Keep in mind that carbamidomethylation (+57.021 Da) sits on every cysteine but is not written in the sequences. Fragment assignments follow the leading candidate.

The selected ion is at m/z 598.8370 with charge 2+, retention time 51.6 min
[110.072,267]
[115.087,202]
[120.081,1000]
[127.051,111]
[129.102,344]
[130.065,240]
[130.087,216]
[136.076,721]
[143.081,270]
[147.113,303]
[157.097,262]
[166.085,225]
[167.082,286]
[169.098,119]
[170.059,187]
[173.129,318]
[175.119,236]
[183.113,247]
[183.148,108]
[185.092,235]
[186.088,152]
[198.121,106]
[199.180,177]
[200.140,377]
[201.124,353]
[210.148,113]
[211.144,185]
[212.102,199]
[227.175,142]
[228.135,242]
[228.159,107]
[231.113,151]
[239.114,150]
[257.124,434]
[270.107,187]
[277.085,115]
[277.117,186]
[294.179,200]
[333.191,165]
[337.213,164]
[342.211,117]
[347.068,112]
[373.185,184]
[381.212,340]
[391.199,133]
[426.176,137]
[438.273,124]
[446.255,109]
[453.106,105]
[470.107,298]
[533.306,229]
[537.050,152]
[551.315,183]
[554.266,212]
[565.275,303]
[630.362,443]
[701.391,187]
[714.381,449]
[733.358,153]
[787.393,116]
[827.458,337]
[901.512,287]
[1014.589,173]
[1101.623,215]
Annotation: 147.113 [y1 +K] | 294.179 [y2 +F] | 381.212 [y3 +S] | 551.315 [y5 +GI] | 714.381 [y6 +Y] | 827.458 [y7 +L] | 143.081 [b2 +AA] | 257.124 [b3 +N] | 129.102 [y1-18] | 130.087 [y1-17] | 533.306 [y5-18] | 239.114 [b3-18] | 115.087 [a2] | 120.081 [Imm-F] | 136.076 [Imm-Y]
Proposed peptide: AANLLYGISFK
Estimated confidence: 99%
PTMs: none
Mass error: -0.6 ppm
Matched intensity: 36%
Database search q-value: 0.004
Precursor neutral mass: 1195.659 Da
Order taken from the database: G7-I8

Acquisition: Digestion: trypsin. Precursors were fragmented using HCD; instrument: Q Exactive.